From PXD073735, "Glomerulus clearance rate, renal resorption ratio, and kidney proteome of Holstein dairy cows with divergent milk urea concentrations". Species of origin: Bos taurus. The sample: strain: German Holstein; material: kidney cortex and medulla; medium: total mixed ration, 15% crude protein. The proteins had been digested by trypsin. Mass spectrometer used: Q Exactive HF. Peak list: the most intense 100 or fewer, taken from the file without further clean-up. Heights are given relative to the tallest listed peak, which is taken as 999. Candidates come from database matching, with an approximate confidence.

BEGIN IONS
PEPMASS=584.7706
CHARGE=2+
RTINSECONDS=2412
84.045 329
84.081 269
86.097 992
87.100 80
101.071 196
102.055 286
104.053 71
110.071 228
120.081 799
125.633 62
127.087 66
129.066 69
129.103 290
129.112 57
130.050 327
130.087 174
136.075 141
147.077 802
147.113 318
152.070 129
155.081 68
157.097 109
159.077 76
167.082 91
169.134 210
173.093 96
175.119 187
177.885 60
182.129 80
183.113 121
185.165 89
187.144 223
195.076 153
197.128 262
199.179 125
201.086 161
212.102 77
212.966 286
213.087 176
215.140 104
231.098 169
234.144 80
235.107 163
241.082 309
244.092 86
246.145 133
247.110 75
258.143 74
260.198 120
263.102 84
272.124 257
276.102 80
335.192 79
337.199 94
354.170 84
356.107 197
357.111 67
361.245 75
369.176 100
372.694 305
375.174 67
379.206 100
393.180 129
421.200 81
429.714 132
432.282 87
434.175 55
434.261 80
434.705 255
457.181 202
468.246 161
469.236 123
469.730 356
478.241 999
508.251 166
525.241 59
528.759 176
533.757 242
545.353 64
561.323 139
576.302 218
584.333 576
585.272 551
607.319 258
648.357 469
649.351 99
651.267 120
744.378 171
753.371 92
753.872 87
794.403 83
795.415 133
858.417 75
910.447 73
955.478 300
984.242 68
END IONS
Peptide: EEDFSEATLK (confidence 99%)
Backbone bonds with an ion: 7 of 9; Protein match: Tumor protein p53 inducible protein 3 (TP53I3, Q0VC75); Location: 194-203; Organism: Bos taurus; Stretches of unproven order: D3-F4
Peaks accounted for:
Imm-L/I 86.097
Imm-F 120.081
y6 648.357
Imm-E-H2O 84.045
y1 147.113
b2-H2O 241.082
y1-H2O 129.103
a1 102.055
Imm-K-NH3 84.081
b3-H2O 356.107
y1-NH3 130.087
a2 231.098
y5 561.323
y2 260.198
y4 432.282
Imm-L/I M+1 87.100
y3 361.245
y8 910.447
b3-H2O M+1 357.111